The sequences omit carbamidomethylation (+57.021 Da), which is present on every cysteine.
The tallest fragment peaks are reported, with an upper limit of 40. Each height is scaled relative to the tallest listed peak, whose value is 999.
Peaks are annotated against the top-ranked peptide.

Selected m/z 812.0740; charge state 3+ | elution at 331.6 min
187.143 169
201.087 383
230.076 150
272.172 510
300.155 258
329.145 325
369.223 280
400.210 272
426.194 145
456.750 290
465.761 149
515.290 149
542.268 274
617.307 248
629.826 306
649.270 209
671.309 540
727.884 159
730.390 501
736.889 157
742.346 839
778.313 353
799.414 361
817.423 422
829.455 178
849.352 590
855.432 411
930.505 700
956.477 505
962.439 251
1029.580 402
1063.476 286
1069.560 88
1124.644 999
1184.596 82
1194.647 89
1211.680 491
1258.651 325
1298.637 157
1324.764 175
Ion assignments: 930.505 is b8 | 849.352 is y7 | 730.390 is b6 | 817.423 is b7 | 1029.580 is b9 | 201.087 is b3-18^2 | 799.414 is b7-18 | 778.313 is y6 | 329.145 is int VND | 1258.651 is b11 | 629.826 is b11^2 | 456.750 is b8-18^2 | 1063.476 is y9 | 400.210 is b7-18^2 | 300.155 is b5-18^2 | 962.439 is y8 | 617.307 is b5 | 649.270 is y5 | 727.884 is b13-18^2 | 736.889 is b13^2 | 230.076 is int ND | 465.761 is b8^2 | 515.290 is b9^2 | 1194.647 is b11-64
Leading candidate: M[Oxidation]RDVVLSIVNDLTIAESNCP[Oxidation]R - 45%
Observed mass: 2433.200 Da

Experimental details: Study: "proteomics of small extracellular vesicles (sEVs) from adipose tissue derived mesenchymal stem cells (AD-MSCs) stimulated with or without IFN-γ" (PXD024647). In terms of species, the sample is from Homo sapiens. Conditions of this sample: strain: adipose tissue-derived mesenchymal stem cells (passage 4); material: small extracellular vesicles from culture supernatant; treatment: interferon gamma pre-conditioning; medium: serum-free advanced DMEM with GlutaMAX; time: 48 h conditioning; extract: ultracentrifugation-enriched small extracellular vesicles, tryptic digest. Protein cleavage by trypsin. Spectra were acquired on Q Exactive HF.